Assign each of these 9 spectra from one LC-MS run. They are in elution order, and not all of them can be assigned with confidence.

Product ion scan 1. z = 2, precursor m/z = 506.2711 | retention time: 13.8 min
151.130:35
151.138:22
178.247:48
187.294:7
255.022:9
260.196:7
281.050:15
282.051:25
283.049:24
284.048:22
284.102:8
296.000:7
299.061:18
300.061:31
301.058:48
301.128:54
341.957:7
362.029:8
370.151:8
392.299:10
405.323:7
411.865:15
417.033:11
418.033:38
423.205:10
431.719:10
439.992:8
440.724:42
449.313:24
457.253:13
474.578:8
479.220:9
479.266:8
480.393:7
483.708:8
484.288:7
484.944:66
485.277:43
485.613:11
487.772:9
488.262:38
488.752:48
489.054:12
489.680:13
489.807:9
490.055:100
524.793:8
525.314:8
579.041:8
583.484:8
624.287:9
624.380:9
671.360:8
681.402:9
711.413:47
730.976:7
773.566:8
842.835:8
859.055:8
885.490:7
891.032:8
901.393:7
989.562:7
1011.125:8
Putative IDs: {"YHSVHQKL": 0.99}
PTMs: none
Chemical formula: C46H70N14O12
Calculated monoisotopic mass: 1010.5298 Da
Neutral mass: 1010.528 Da
Assigned peaks: y2 260.196 | b2 301.128 | b3-18 370.151 | b7-18(2+) 431.719 | b7(2+) 440.724 | y4 525.314 | b5 624.287 | y5 624.380 | y6 711.413

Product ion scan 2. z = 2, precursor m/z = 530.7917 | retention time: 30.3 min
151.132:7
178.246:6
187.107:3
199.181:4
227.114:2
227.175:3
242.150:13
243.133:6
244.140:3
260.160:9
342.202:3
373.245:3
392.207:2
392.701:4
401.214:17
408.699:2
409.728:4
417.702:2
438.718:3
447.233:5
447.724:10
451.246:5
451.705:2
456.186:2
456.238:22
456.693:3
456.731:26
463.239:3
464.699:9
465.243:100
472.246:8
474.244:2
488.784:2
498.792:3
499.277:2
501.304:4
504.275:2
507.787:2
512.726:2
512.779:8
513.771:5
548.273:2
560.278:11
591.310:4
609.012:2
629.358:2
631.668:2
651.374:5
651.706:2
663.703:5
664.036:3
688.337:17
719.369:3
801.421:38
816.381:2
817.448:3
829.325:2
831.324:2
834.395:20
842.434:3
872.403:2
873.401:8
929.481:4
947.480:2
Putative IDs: {"SRTSQQLQL": 0.99}
PTMs: none
Chemical formula: C43H77N15O16
Calculated monoisotopic mass: 1059.5673 Da
Neutral mass: 1059.569 Da
Assigned peaks: b2-17 227.114 | y2-18 242.150 | y2-17 243.133 | b2 244.140 | y2 260.160 | y3 373.245 | b7-18(2+) 392.207 | b7-17(2+) 392.701 | b7(2+) 401.214 | b8-18(2+) 456.238 | b8-17(2+) 456.731 | b8(2+) 465.243 | y4 501.304 | b5 560.278 | y5 629.358 | b6 688.337 | b7 801.421 | y7 817.448 | b8 929.481

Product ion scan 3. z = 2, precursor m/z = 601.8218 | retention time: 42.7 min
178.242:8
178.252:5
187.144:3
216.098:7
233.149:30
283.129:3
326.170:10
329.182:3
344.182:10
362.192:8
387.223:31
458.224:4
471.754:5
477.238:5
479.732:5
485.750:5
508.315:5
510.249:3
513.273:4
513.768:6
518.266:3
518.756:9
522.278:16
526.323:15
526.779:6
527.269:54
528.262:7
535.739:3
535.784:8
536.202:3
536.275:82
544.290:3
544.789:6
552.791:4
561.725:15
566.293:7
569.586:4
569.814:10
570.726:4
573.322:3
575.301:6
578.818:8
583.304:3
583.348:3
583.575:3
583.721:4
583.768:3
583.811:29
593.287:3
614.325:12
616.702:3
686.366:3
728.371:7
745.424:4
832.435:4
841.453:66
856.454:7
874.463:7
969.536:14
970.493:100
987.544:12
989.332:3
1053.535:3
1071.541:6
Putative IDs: {"SQLERNIETI": 0.99}
PTMs: none
Chemical formula: C50H87N15O19
Calculated monoisotopic mass: 1201.6303 Da
Neutral mass: 1201.629 Da
Assigned peaks: b2 216.098 | y2 233.149 | b3 329.182 | y3-18 344.182 | y3 362.192 | b4 458.224 | b8-17(2+) 477.238 | b8(2+) 485.750 | b9-18(2+) 527.269 | b9(2+) 536.275 | b5 614.325 | b6 728.371 | y6 745.424 | b7 841.453 | y7-18 856.454 | y7 874.463 | y8-18 969.536 | b8 970.493 | y8 987.544 | b9-18 1053.535 | b9 1071.541

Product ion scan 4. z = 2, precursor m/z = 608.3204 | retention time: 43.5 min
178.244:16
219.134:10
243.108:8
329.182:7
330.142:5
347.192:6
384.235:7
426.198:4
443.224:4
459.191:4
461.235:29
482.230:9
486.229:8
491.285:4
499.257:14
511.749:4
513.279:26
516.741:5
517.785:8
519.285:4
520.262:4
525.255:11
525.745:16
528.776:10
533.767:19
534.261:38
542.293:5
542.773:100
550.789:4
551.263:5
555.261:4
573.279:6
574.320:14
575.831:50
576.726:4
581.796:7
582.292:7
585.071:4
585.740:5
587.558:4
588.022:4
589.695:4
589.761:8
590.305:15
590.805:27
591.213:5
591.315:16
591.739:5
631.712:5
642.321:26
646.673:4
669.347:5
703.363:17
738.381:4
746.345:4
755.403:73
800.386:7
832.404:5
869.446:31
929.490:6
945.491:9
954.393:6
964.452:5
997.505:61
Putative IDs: {"NRIEELNQSL": 0.99}
PTMs: none
Chemical formula: C50H86N16O19
Calculated monoisotopic mass: 1214.6255 Da
Neutral mass: 1214.626 Da
Assigned peaks: y2 219.134 | internal NQ 243.108 | y3-18 329.182 | internal NQS 330.142 | y3 347.192 | b3 384.235 | y4-18 443.224 | y4 461.235 | b8(2+) 499.257 | b4 513.279 | b9-18(2+) 533.767 | b9-17(2+) 534.261 | y9-18(2+) 542.293 | b9(2+) 542.773 | y5 574.320 | b5 642.321 | y6 703.363 | b6-17 738.381 | b6 755.403 | y7 832.404 | b7 869.446 | y8 945.491 | b8 997.505

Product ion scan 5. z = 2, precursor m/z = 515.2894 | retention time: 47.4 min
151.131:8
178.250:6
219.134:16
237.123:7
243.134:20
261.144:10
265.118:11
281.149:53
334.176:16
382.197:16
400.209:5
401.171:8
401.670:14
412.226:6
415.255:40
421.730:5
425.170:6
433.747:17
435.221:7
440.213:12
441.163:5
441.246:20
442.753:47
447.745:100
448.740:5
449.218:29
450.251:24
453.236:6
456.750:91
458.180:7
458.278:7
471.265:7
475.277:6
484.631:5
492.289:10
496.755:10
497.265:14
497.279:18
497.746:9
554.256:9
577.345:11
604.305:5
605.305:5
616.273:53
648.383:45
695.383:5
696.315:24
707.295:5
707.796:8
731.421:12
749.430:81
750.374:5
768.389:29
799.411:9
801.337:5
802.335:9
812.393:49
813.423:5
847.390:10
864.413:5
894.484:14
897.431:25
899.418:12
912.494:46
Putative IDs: {"VIHNLATYV": 0.99}
PTMs: none
Chemical formula: C48H76N12O13
Calculated monoisotopic mass: 1028.5655 Da
Neutral mass: 1028.564 Da
Assigned peaks: internal TY-28 237.123 | internal TY 265.118 | y2 281.149 | y3 382.197 | y7-18(2+) 400.209 | y4-18 435.221 | b8-18(2+) 447.745 | y4 453.236 | b8(2+) 456.750 | b5 577.345 | b6 648.383 | b7-18 731.421 | b7 749.430 | y7-18 799.411 | b8-18 894.484 | b8 912.494

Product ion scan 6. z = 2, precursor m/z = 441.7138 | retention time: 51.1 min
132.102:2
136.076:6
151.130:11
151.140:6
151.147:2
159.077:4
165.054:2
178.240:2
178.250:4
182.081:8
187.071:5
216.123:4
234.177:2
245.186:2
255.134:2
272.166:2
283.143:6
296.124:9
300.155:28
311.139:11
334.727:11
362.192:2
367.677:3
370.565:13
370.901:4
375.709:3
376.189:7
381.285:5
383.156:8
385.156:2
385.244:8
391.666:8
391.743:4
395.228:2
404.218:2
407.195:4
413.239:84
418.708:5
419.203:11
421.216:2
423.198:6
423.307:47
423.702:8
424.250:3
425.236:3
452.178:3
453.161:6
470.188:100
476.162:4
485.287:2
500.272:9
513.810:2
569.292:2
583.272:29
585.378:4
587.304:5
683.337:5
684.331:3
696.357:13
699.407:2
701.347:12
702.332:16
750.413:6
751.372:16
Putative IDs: {"DALISSNY": 0.99}
PTMs: none
Chemical formula: C38H59N9O15
Calculated monoisotopic mass: 881.4131 Da
Neutral mass: 881.413 Da
Assigned peaks: Imm-Y 136.076 | a2 159.077 | y1 182.081 | b2 187.071 | y2 296.124 | b3 300.155 | y3 383.156 | a4 385.244 | b4-18 395.228 | b4 413.239 | y4-18 452.178 | y4-17 453.161 | y4 470.188 | b5 500.272 | b6-18 569.292 | y5 583.272 | b6 587.304 | b7-18 683.337 | y6 696.357 | b7 701.347

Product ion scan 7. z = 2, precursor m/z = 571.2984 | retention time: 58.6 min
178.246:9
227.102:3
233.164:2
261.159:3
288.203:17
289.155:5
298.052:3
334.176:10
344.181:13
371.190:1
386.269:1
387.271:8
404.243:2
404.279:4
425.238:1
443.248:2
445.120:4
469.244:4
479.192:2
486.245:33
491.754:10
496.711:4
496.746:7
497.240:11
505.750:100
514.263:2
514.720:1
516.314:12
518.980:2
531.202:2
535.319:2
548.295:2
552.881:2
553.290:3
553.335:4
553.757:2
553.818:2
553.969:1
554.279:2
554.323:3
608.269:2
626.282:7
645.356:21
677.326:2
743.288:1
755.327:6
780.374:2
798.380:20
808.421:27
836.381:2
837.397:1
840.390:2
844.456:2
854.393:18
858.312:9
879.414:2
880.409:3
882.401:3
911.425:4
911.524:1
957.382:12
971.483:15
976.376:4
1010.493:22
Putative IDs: {"GLYYEEVRL": 0.99}
PTMs: none
Chemical formula: C53H80N12O16
Calculated monoisotopic mass: 1140.5815 Da
Neutral mass: 1140.582 Da
Assigned peaks: y2 288.203 | b3 334.176 | y3 387.271 | a4 469.244 | y7(2+) 486.245 | b8-18(2+) 496.746 | b4 497.240 | b8(2+) 505.750 | internal EEVR 514.263 | y4 516.314 | b5-18 608.269 | b5 626.282 | y5 645.356 | b6 755.327 | y6 808.421 | b7-18 836.381 | b7 854.393 | y7 971.483 | b8 1010.493

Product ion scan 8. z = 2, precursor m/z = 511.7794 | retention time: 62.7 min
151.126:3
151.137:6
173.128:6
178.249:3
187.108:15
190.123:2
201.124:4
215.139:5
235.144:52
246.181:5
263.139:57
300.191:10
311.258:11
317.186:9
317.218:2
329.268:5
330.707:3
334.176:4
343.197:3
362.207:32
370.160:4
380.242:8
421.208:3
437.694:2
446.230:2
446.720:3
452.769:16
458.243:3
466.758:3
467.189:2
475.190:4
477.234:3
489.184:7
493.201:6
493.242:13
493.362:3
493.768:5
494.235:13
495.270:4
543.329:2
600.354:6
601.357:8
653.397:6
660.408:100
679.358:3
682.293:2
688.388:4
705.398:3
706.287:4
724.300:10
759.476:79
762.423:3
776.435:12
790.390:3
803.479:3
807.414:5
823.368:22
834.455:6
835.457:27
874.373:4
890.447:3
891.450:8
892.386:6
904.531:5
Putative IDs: {"YLLSTNAQL": 0.40}
Neutral mass: 1021.544 Da
Assigned peaks: b8 891.450
Probable co-eluting peptide: YVVPFVAKV, charge 2, m/z 511.31; its peaks: y2 246.181 | b2 263.139 | y3 317.218 | b3 362.207 | y6 660.408 | b6 705.398 | y7 759.476 | b7 776.435 | b8 904.531

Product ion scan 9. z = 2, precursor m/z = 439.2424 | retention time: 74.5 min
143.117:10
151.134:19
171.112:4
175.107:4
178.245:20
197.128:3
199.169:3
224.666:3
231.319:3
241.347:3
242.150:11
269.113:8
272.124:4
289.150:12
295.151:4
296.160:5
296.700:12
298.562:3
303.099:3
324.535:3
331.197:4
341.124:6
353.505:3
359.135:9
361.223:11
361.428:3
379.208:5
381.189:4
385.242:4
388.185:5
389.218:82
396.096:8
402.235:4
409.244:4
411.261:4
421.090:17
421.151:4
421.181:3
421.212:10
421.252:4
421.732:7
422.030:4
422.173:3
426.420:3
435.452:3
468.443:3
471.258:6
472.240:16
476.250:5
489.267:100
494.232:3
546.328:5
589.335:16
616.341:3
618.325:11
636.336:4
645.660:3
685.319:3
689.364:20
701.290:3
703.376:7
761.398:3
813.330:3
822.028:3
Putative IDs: {"GLAFSLNGV": 0.99}
PTMs: none
Chemical formula: C40H64N10O12
Calculated monoisotopic mass: 876.4705 Da
Neutral mass: 876.470 Da
Assigned peaks: a2 143.117 | b2 171.112 | y2 175.107 | b3 242.150 | y3-17 272.124 | y3 289.150 | a4 361.223 | b4 389.218 | y4 402.235 | y5-18 471.258 | y5-17 472.240 | b5 476.250 | y5 489.267 | b6 589.335 | y6-18 618.325 | y6 636.336 | y7-18 689.364 | b7 703.376

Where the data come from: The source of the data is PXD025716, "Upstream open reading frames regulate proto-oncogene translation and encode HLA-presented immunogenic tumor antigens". Source species: Homo sapiens. Immunopeptidome study searching for HLA class I ligands derived from upstream open reading frames (uORFs) in malignant and benign tissues to find tumor-associated antigens. This deposit holds only benign CD34-enriched hematopoietic progenitor cells from five donors, each measured in 3 to 5 technical replicate injections. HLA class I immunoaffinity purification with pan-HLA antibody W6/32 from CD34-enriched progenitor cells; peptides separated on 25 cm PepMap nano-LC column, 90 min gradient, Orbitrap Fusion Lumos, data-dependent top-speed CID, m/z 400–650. Sample details: material: CD34-enriched hematopoietic progenitor cells from mobilized blood; clinical group: benign (no hematological malignancy); extract: HLA class I peptides (W6/32 immunoaffinity); method: nano-LC-MS/MS, Orbitrap Fusion Lumos, CID, positive. The peptides were measured without protease digestion. Fragmentation = CID.